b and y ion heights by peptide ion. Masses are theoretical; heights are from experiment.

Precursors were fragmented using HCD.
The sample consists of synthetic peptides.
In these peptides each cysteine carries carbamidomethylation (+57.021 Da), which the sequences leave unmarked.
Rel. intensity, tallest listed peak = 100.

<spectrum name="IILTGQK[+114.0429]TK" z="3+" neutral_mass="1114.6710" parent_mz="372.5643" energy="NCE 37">
<mz_values>147.113 227.175 248.160 309.682 338.193 340.259 388.717 441.307 490.298 618.357 675.378 776.426 889.510</mz_values>
<intensity_values>34.0 99.0 73.0 4.0 1.0 6.0 3.0 2.0 100.0 38.0 59.0 48.0 4.0</intensity_values>
<annotation>"y1" "b2" "y2" "y4^2" "y5^2" "b3" "y6^2" "b4" "y3" "y4" "y5" "y6" "y7"</annotation>
</spectrum>

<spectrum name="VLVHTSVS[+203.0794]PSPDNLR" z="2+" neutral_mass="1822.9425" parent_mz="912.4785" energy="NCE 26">
<mz_values>175.119 213.160 402.246 449.287 550.335 614.326 637.367 736.435 756.868 798.410 806.402 1274.622 1375.670</mz_values>
<intensity_values>10.0 10.0 51.0 74.0 65.0 10.0 17.0 41.0 69.0 100.0 33.0 13.0 16.0</intensity_values>
<annotation>"y1" "b2" "y3" "b4" "b5" "y5" "b6" "b7" "y12^2" "y7" "y13^2" "y10" "y11"</annotation>
</spectrum>

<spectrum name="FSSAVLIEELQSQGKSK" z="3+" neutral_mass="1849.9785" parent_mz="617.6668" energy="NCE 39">
<mz_values>147.113 234.145 235.108 322.140 362.240 393.177 419.261 438.251 492.245 502.772 547.320 567.293 605.329 623.836 634.352 680.378 762.410 875.495 1004.537 1133.580 1246.664 1359.748</mz_values>
<intensity_values>22.7 42.3 46.4 6.2 13.4 11.3 66.0 3.1 5.2 2.1 24.7 10.3 5.2 11.3 100.0 10.3 41.2 44.3 40.2 82.5 39.2 22.7</intensity_values>
<annotation>"y1" "y2" "b2" "b3" "y3" "b4" "y4" "y8^2" "b5" "y9^2" "y5" "y10^2" "b6" "y11^2" "y6" "y12^2" "y7" "y8" "y9" "y10" "y11" "y12"</annotation>
</spectrum>

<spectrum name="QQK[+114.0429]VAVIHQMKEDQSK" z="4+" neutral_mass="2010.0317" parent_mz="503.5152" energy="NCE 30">
<mz_values>147.113 234.145 250.135 257.124 299.669 335.188 362.203 367.688 377.513 415.208 433.208 448.231 471.910 477.230 497.237 499.262 504.933 565.767 585.645 606.273 622.309 628.332 639.343 669.368 671.843 707.361 734.368 756.896 768.436 865.408 993.467 1130.526</mz_values>
<intensity_values>8.0 9.0 1.0 6.0 2.0 2.0 10.0 2.0 11.0 19.0 3.0 11.0 14.0 14.0 10.0 62.0 2.0 100.0 8.0 12.0 88.0 5.0 2.0 6.0 54.0 80.0 8.0 9.0 2.0 10.0 12.0 3.0</intensity_values>
<annotation>"y1" "y2" "b3^2" "b2" "b4^2" "b5^2" "y3" "y6^2" "y9^3" "y10^3" "y7^2" "y11^3" "y12^3" "y4" "y8^2" "b3" "y13^3" "y9^2" "y14^3" "y5" "y10^2" "y15^3" "b10^2" "b5" "y11^2" "y12^2" "y6" "y13^2" "b6" "y7" "y8" "y9"</annotation>
</spectrum>

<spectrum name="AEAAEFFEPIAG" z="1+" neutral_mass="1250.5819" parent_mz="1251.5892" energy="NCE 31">
<mz_values>201.087 260.160 272.124 343.161 357.213 472.204 486.256 619.272 766.341 895.383</mz_values>
<intensity_values>60.0 9.0 100.0 40.0 95.0 41.0 10.0 68.0 26.0 25.0</intensity_values>
<annotation>"b2" "y3" "b3" "b4" "y4" "b5" "y5" "b6" "b7" "b8"</annotation>
</spectrum>

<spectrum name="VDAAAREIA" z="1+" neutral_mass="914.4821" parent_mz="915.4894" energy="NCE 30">
<mz_values>286.140 357.177 428.214 488.283 559.320 584.315 630.357 701.394 713.358 826.442</mz_values>
<intensity_values>4.0 4.0 3.0 2.0 1.0 9.0 4.0 100.0 7.0 7.0</intensity_values>
<annotation>"b3" "b4" "b5" "y4" "y5" "b6" "y6" "y7" "b7" "b8"</annotation>
</spectrum>

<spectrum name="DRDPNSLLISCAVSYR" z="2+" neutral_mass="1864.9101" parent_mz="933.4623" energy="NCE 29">
<mz_values>175.119 387.162 842.383 875.949 1068.551 1479.762</mz_values>
<intensity_values>22.2 55.6 22.2 100.0 11.1 44.4</intensity_values>
<annotation>"y1" "b3" "y7" "y15^2" "y9" "y13"</annotation>
</spectrum>